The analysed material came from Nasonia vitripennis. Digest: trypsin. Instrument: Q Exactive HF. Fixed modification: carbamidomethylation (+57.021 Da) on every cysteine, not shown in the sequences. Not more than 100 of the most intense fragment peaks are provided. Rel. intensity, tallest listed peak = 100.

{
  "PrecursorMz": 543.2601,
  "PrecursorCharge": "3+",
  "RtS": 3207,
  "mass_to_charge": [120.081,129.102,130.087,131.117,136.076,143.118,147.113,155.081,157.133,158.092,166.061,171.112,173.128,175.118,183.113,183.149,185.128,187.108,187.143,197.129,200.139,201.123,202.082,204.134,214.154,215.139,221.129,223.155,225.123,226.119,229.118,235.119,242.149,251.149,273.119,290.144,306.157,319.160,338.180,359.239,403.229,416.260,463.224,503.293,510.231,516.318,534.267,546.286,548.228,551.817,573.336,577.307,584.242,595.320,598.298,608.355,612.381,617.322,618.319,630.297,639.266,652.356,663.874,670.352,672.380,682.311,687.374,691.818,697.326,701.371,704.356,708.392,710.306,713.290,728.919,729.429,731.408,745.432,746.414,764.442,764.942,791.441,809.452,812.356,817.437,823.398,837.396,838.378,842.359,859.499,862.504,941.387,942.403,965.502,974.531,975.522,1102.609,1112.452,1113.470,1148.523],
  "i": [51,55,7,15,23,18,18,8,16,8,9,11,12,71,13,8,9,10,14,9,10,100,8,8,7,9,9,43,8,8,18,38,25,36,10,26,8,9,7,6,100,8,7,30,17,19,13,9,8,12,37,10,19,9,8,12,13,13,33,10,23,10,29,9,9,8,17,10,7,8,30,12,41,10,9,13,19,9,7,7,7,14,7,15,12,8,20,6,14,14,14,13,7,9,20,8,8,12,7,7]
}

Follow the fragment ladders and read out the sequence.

The neutral mass of the precursor (m/z 543.2601, 3+) is 1626.758 Da.

y ladder (C-terminus first), start = water + proton (19.018):
y1 175.118: +156.100 = R
y2 290.144: +115.026 = D
y3 403.229: +113.085 = L/I
y4 516.318: +113.089 = L/I
y5 573.336: +57.018 = G
y6 687.374: +114.038 = N
From the final y ion to the full peptide (MH+): 940.39 = a stretch that the mass alone does not identify

b ladder (N-terminus first), start = proton (1.007):
b2 229.118: +228.111 = possibly D + L/I, or E + V, or M + P (order not shown)
b4 463.224: +234.106 = possibly A + Y, or F + S, or H + P (order not shown)
b5 534.267: +71.043 = A
b6 697.326: +163.059 = Y
b7 812.356: +115.030 = D
b8 941.387: +129.031 = E
b10 1112.452: +171.065 = possibly G + N (order not shown)

These steps get as far as [gap 228.111][gap 234.106]AYDENGLLDR, leaving the gaps open. Any L could be I.

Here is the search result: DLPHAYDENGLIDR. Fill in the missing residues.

DL weighs 228.111, for the gap of 228.111.
PH weighs 234.112, for the gap of 234.106.
Peptide mass: 1626.764 Da (calculated).

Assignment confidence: 0.99
Peak identities:
ion	m/z
y1	175.118
y2	290.144
y3	403.229
y4	516.318
y5	573.336
y6	687.374
b2	229.118
b4	463.224
b5	534.267
b6	697.326
b7	812.356
b8	941.387
b10	1112.452
y1-NH3	158.092
y2-NH3	273.119
y6-NH3	670.352
y10-NH3	1148.523
y12-NH3++	691.818
b10-NH3++	548.228
a2	201.123
int. PHA	306.157
int. PHAYD	584.242
int. PHAYDE	713.290
Imm-Y	136.076